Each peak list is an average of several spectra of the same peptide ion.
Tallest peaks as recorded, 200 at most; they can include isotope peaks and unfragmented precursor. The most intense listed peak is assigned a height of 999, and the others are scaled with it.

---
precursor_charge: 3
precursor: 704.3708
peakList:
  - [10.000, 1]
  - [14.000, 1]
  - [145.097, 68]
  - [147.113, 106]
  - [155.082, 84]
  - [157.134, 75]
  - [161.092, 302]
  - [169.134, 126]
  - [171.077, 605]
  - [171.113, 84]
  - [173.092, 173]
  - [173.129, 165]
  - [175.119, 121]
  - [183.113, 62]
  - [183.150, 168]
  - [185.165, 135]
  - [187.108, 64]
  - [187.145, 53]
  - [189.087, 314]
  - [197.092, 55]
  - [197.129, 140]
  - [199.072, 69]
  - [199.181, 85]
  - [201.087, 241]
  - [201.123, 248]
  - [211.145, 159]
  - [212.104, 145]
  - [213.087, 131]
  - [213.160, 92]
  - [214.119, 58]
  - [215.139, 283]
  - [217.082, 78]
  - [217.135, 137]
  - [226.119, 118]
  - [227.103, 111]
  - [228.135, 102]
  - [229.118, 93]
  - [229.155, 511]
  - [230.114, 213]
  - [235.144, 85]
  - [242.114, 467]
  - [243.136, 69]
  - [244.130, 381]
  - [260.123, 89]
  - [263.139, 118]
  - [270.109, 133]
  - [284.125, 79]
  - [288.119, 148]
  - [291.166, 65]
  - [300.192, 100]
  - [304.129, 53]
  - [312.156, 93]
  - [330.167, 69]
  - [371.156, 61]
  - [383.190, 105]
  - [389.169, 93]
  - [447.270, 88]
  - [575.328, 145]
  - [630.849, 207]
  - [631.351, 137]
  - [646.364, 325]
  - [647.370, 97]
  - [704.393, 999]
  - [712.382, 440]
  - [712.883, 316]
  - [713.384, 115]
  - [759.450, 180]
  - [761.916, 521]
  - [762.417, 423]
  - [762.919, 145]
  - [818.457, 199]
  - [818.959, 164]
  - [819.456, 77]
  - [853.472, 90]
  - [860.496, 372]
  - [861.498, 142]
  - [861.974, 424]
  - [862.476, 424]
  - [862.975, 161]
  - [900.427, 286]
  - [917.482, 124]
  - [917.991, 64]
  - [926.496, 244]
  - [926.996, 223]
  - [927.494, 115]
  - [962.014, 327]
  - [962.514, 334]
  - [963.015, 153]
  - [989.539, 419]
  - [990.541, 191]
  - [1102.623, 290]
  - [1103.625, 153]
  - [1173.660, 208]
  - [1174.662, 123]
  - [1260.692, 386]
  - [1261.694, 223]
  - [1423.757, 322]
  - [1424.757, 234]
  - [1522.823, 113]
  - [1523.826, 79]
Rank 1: STAESIVYSALETLAQRSGK
Certainty: 0.99
Chemical formula: C90H151N25O33
Explained intensity: 76%
Backbone bonds with an ion: 17 of 19
From protein: Small ribosomal subunit protein uS7 (rpsG, P02359)
Fragment assignments:
  171.077 b2-H2O
  761.916 y14^2
  242.114 b3-H2O
  712.382 y13^2
  861.974 y16^2
  862.476 y16^2+i
  762.417 y14^2+i
  989.539 y9
  1260.692 y12
  860.496 y8
  962.514 y18^2+i
  962.014 y18^2
  646.364 y6
  1423.757 y13
  712.883 y13^2+i
  189.087 b2
  161.092 a2
  1102.623 y10
  215.139 TL internal
  201.123 SI internal
  926.496 y17^2
  201.087 AE internal
  1424.757 y13+i
  1261.694 y12+i
  926.996 y17^2+i
  1173.660 y11
  630.849 y12^2
  818.457 y15^2
  990.541 y9+i
  759.450 y7
  173.092 TA internal
  173.129 SI-CO internal
  818.959 y15^2+i
  862.975 y16^2+2i
  963.015 y18^2+2i
  1103.625 y10+i
  288.119 AES internal
  762.919 y14^2+2i
  575.328 y5
  861.498 y8+i
  197.129 TL-H2O internal
  631.351 y12^2+i
  185.165 IV-CO internal
  270.109 AES-H2O internal
  917.482 y17-H2O^2
  1174.662 y11+i
  263.139 VY internal
  713.384 y13^2+2i
  927.494 y17^2+2i
  1522.823 y14
  147.113 y1
  300.192 SIV internal
  647.370 y6+i
  312.156 ESI-H2O internal
  389.169 b4
  213.160 IV internal
  260.123 b3
  447.270 y4
  235.144 VY-CO internal
  155.082 TA-H2O internal
  1523.826 y14+i
  217.082 ES internal
  819.456 y15^2+2i
  199.072 ES-H2O internal
  243.136 LE internal
  330.167 ESI internal
  145.097 TA-CO internal
  291.166 y3
  917.991 y17-H2O^2+i
  187.108 y2-NH3
  183.113 SI-H2O internal
  371.156 b4-H2O
  187.145 TL-CO internal

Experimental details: This one is from Escherichia coli. Precursors were fragmented using HCD.